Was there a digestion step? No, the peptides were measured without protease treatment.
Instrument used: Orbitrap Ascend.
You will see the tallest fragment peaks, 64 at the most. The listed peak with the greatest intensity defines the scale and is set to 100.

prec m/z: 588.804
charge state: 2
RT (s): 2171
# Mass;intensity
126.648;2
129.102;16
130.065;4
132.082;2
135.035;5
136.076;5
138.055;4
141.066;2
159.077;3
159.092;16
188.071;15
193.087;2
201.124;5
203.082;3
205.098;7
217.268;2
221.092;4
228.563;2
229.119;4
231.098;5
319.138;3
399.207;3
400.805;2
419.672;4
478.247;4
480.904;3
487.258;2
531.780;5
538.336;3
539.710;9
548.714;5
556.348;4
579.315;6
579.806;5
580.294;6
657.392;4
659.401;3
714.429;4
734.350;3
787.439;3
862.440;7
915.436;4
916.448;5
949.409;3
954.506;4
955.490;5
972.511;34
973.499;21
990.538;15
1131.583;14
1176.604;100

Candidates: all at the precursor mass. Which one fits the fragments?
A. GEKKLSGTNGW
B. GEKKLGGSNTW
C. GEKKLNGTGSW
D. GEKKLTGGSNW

Best fit: D

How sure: 99%
Assigned peaks: 205.10 y1, 319.14 y2, 734.35 y7, 862.44 y8, 990.54 y9, 556.35 b5, 657.39 b6, 972.51 b10, 973.50 y9-NH3, 487.26 y9-NH3^2+, 538.34 b5-H2O, 954.51 b10-H2O, 955.49 b10-NH3, 478.25 b10-NH3^2+, 159.08 a2, 579.81 p-H2O^2+, 580.29 p-NH3^2+, 1176.60 p, 159.09 imm. W